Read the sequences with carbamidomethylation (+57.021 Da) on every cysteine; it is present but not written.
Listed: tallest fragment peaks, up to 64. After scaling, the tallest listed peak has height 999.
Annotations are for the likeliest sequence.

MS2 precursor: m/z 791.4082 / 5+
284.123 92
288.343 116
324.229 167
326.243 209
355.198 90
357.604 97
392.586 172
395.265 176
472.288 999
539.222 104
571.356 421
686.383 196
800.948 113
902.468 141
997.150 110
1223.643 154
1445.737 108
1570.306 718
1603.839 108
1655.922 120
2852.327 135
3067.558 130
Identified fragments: y4 472.288; y5 571.356; y6 686.383; b3 326.243; internal PLI 324.229; internal PLIA 395.265
Possible peptides:
1) LLVVSDPLSDHQAVYEANSVNVPLIAFCNTDVPLSR - toss-up
Neutral mass: 3952.005 Da

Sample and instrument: Sample organism: Schistosoma mansoni. Experimental condition: material: esophageal fragment; time: adult, 45 days after mouse infection. Enzyme: trypsin.